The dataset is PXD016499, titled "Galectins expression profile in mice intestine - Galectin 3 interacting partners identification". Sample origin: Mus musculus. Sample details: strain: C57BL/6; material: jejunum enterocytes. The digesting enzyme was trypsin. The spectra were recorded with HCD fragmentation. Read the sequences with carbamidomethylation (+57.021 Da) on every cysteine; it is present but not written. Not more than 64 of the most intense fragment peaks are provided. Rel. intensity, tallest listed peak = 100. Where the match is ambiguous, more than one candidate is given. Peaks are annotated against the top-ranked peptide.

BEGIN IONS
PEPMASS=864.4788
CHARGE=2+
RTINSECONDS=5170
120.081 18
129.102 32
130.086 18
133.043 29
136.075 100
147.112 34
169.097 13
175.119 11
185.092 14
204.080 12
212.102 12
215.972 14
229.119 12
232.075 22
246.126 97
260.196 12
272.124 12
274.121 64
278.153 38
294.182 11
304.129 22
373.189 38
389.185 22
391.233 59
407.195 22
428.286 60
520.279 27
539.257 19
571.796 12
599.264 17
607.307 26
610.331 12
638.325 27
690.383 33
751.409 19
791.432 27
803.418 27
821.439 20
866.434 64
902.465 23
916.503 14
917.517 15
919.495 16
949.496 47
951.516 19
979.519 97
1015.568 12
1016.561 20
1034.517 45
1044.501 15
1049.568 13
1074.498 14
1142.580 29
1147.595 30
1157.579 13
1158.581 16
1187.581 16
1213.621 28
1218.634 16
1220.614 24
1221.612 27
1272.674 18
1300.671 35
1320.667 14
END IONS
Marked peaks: none made
Leading candidate: not identified